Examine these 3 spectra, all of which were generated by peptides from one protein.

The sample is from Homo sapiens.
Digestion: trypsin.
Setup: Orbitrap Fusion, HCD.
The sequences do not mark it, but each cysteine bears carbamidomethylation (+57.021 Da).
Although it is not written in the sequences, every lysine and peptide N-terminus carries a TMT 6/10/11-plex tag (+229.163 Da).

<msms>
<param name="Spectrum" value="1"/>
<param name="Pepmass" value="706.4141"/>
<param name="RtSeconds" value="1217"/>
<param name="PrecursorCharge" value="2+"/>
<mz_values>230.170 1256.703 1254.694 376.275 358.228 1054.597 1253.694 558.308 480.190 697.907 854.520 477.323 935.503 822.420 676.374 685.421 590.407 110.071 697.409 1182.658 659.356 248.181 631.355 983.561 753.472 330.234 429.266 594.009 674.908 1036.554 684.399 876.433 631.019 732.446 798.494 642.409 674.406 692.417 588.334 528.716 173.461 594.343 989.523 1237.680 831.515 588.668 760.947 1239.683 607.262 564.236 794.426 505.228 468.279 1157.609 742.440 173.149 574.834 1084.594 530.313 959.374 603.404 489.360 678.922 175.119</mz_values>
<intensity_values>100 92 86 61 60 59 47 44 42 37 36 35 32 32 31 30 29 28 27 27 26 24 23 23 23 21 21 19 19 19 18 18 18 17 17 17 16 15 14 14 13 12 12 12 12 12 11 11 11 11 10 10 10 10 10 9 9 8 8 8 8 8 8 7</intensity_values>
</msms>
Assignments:
- y1 +K, 376.275
- y2 +T, 477.323
- y3 +L, 590.407
- y4 +Y, 753.472
- y5 +T, 854.520
- y6 +E, 983.561
- y7 +A, 1054.597
- b1 +Q, 358.228
- b2 +A, 429.266
- b3 +E, 558.308
- b4 +T, 659.356
- b5 +Y, 822.420
- b6 +L, 935.503
- b7 +T, 1036.554
- a1, 330.234
- a3, 530.313
- a5, 794.426
- prec-H2O^2+, 697.409
- prec-NH3^2+, 697.907
- tag ion, 230.170
Rank 1: QAETYLTK (almost certain, 99%)

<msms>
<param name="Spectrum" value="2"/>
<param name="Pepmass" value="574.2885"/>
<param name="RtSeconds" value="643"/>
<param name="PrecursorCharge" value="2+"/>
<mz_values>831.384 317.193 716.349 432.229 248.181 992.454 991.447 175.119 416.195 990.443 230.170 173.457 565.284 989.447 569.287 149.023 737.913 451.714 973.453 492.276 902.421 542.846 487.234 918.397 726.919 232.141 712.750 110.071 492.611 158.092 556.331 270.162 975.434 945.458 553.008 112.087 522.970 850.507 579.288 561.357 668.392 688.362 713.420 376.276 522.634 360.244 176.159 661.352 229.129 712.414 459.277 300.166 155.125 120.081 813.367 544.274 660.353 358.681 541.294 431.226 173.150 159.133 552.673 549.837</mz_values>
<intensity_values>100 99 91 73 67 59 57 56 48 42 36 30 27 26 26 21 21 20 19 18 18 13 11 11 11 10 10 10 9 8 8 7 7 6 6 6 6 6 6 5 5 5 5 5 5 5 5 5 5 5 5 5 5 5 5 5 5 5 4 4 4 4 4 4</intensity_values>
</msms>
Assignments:
- y1 +R, 175.119
- y3 +AA, 317.193
- y5 +FD, 579.288
- b2 +SD, 432.229
- b3 +H, 569.287
- b4^2+ +F, 358.681
- b5 +D, 831.384
- b5^2+, 416.195
- b6 +A, 902.421
- b6^2+, 451.714
- b7 +A, 973.453
- b7^2+, 487.234
- y1-NH3, 158.092
- y2-NH3, 229.129
- y3-NH3, 300.166
- b5-H2O, 813.367
- a3, 541.294
- a7, 945.458
- prec-H2O^2+, 565.284
- imm(H), 110.071
- imm(R-NH3), 112.087
- imm(F), 120.081
- tag ion, 230.170
Rank 1: SDHFDAAR (highly likely, 95%)

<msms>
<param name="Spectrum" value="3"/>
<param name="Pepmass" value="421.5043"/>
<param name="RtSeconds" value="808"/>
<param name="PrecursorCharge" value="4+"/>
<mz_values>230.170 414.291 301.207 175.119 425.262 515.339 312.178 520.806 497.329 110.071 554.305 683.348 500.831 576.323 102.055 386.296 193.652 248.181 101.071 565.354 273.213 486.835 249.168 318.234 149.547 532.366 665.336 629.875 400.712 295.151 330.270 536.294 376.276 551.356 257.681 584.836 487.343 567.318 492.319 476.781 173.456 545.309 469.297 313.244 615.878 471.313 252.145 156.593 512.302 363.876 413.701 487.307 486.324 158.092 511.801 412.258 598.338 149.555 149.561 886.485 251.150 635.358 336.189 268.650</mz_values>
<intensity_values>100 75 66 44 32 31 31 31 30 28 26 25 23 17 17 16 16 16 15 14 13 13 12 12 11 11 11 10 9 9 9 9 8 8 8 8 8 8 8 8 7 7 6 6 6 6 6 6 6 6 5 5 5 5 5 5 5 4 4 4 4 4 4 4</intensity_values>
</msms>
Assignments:
- y1 +R, 175.119
- y2 +H, 312.178
- y2^2+, 156.593
- y3 +I, 425.262
- y4 +E, 554.305
- y5 +E, 683.348
- y6^2+ +K, 520.806
- y7^2+ +Q, 584.836
- y8^2+ +T, 635.358
- b1 +A, 301.207
- b2 +I, 414.291
- b3 +T, 515.339
- b5^2+ +QK, 500.831
- b6^2+ +E, 565.354
- b7^2+ +E, 629.875
- y1-NH3, 158.092
- y2-NH3, 295.151
- y4-H2O, 536.294
- y4-H2O^2+, 268.650
- y5-H2O, 665.336
- y6-H2O^2+, 511.801
- y7-NH3^2+, 576.323
- b3-H2O, 497.329
- b5-NH3^2+, 492.319
- a1, 273.213
- a2, 386.296
- a3, 487.343
- int IH, 251.150
- int KE-H2O, 469.297
- int QK, 486.324
- int KE, 487.307
- imm(Q), 101.071
- imm(E), 102.055
- imm(H), 110.071
- tag ion, 230.170
- y6-H2O^2+ iso1, 512.302
Rank 1: AITQKEEIHR (almost certain, 99%)

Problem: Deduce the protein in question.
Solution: Centrosome-associated protein ALMS1 (ALMS1, Q8TCU4).